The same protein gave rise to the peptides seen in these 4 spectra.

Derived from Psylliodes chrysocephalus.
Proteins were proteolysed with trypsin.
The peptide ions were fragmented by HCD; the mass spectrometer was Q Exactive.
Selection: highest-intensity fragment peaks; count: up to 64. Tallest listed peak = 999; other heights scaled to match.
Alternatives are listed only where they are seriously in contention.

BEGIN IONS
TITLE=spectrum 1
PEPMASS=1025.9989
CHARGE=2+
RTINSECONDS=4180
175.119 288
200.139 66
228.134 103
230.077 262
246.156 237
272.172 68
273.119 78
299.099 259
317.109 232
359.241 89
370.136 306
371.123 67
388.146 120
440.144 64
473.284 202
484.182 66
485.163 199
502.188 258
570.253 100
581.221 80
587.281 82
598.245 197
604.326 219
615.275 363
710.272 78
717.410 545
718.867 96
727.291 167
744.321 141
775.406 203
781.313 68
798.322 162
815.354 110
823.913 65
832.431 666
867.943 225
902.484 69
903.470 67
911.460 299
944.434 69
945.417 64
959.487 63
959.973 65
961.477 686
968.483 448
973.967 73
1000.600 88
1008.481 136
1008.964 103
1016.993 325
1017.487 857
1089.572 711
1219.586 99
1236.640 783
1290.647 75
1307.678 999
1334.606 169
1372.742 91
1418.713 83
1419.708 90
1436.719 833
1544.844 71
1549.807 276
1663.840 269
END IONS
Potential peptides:
1) DNSANLEAFKEDLMNIAR, probability 99%
Marked peaks: {"y_1": 175.12, "internal NL-28": 200.14, "internal NL": 228.13, "b_2": 230.08, "y_2": 246.16, "internal NSA": 273.12, "b_3-18": 299.10, "b_3": 317.11, "y_3": 359.24, "b_4-18": 370.14, "b_4-17": 371.12, "b_4": 388.15, "y_4": 473.28, "b_5-18": 484.18, "b_5-17": 485.16, "b_5": 502.19, "a_6": 587.28, "b_6-17": 598.25, "y_5": 604.33, "b_6": 615.28, "y_6": 717.41, "y_12^2": 718.87, "b_7-17": 727.29, "b_7": 744.32, "y_13^2": 775.41, "b_8-17": 798.32, "b_8": 815.35, "y_14-17^2": 823.91, "y_7": 832.43, "y_15^2": 867.94, "y_16^2": 911.46, "y_17-18^2": 959.49, "y_17-17^2": 959.97, "y_8": 961.48, "y_17^2": 968.48, "prec-18^2": 1016.99, "prec-17^2": 1017.49, "y_9": 1089.57, "y_10": 1236.64, "y_11-17": 1290.65, "y_11": 1307.68, "y_12-18": 1418.71, "y_12-17": 1419.71, "y_12": 1436.72, "y_13": 1549.81, "y_14": 1663.84}

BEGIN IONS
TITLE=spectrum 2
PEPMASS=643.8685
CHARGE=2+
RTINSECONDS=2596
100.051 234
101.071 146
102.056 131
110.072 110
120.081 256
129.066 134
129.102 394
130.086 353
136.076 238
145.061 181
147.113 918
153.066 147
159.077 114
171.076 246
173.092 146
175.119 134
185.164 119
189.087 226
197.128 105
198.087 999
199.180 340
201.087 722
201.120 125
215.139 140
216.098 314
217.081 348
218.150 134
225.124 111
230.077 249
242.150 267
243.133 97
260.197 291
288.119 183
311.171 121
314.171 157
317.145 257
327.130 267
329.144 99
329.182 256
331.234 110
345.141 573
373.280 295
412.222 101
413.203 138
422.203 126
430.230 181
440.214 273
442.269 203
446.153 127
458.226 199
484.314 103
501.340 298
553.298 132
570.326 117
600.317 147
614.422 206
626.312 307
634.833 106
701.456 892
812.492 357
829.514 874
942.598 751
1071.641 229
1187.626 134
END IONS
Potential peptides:
1) GSAELQSIQLIK, probability 99%
Marked peaks: {"imm. Q": 101.07, "imm. E": 102.06, "y_1-18": 129.10, "y_1-17": 130.09, "b_2": 145.06, "y_1": 147.11, "internal SA": 159.08, "internal AE-28": 173.09, "b_3-18": 198.09, "internal AE": 201.09, "internal EL-28": 215.14, "b_3": 216.10, "internal EL-18": 225.12, "internal LQ": 242.15, "internal EL": 243.13, "y_2": 260.20, "internal SAE": 288.12, "internal LQS-18": 311.17, "internal AEL": 314.17, "a_4": 317.15, "b_4-18": 327.13, "internal LQS": 329.18, "b_4": 345.14, "y_3": 373.28, "a_5": 430.23, "b_5-18": 440.21, "internal LQSI": 442.27, "b_5": 458.23, "y_4-17": 484.31, "y_4": 501.34, "y_5": 614.42, "y_6": 701.46, "y_7-17": 812.49, "y_7": 829.51, "y_8": 942.60, "y_9": 1071.64}

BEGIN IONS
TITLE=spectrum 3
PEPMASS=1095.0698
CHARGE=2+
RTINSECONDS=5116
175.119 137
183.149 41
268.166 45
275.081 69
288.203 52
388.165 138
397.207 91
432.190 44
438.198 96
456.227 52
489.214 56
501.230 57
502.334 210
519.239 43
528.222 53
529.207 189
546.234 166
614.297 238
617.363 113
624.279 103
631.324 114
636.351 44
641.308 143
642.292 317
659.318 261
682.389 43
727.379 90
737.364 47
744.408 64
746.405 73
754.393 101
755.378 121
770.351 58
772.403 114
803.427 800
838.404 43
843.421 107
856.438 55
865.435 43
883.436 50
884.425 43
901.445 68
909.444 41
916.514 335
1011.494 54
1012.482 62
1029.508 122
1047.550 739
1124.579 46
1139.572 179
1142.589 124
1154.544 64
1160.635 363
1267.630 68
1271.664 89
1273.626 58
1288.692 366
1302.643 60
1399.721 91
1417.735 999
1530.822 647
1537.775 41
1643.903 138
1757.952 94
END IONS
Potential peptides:
1) LGTC[Carbamidomethyl]NLIEQIMIGEDTLLR, probability 99%
Marked peaks: {"y_1": 175.12, "internal C[Carbamidomethyl]N": 275.08, "y_2": 288.20, "internal C[Carbamidomethyl]NL": 388.17, "b_4": 432.19, "internal TC[Carbamidomethyl]NL": 489.21, "y_4": 502.33, "b_5-18": 528.22, "b_5-17": 529.21, "b_5": 546.23, "y_5": 617.36, "a_6": 631.32, "b_6-18": 641.31, "b_6-17": 642.29, "b_6": 659.32, "a_7": 744.41, "y_6": 746.41, "b_7-18": 754.39, "b_7-17": 755.38, "b_7": 772.40, "y_7": 803.43, "b_8-18": 883.44, "b_8-17": 884.43, "b_8": 901.45, "y_8": 916.51, "b_9-18": 1011.49, "b_9-17": 1012.48, "b_9": 1029.51, "y_9": 1047.55, "b_10-18": 1124.58, "b_10": 1142.59, "y_10": 1160.64, "y_11-17": 1271.66, "b_11": 1273.63, "y_11": 1288.69, "y_12-18": 1399.72, "y_12": 1417.74, "y_13": 1530.82, "y_14": 1643.90, "y_15": 1757.95}
Probable second peptide in the scan: AALAAANVNPEIVDSVVIGNVISSAASDGGYLAR [z=3] - y_6 636.35, b_8 682.39, y_8 838.40, y_9 909.44, y_12 1154.54, y_13 1267.63

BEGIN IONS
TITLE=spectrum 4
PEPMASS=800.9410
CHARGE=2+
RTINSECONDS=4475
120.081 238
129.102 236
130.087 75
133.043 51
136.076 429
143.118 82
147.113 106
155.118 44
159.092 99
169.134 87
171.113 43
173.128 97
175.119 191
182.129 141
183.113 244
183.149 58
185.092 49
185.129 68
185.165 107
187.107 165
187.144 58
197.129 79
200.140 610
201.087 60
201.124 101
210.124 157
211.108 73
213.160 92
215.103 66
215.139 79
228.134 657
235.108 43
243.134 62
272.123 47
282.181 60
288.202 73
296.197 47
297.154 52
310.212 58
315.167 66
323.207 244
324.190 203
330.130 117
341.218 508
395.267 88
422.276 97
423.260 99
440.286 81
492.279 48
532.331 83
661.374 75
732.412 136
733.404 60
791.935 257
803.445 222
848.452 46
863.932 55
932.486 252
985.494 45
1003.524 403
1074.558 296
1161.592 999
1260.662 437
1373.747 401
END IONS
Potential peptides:
1) QVLVSAAEAAEMILR, probability 99%
Marked peaks: {"y_1": 175.12, "internal VL-28": 185.17, "internal VS": 187.11, "a_2": 200.14, "internal AE": 201.09, "b_2-18": 210.12, "b_2-17": 211.11, "internal VL": 213.16, "b_2": 228.13, "internal AAE": 272.12, "y_2": 288.20, "b_3-18": 323.21, "b_3-17": 324.19, "b_3": 341.22, "b_4-18": 422.28, "b_4-17": 423.26, "b_4": 440.29, "y_4": 532.33, "y_5": 661.37, "y_6": 732.41, "prec-18^2": 791.94, "y_7": 803.45, "y_8": 932.49, "y_9": 1003.52, "y_10": 1074.56, "y_11": 1161.59, "y_12": 1260.66, "y_13": 1373.75}

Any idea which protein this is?
T-complex protein 1 subunit beta (PSYICH_LOCUS1455, A0A9P0G3Q7).

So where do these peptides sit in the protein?
DNSANLEAFKEDLMNIAR (146-163), GSAELQSIQLIK (191-202), LGTCNLIEQIMIGEDTLLR (342-360), QVLVSAAEAAEMILR (501-515).

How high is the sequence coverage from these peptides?
Coverage 12% (64/534 residues).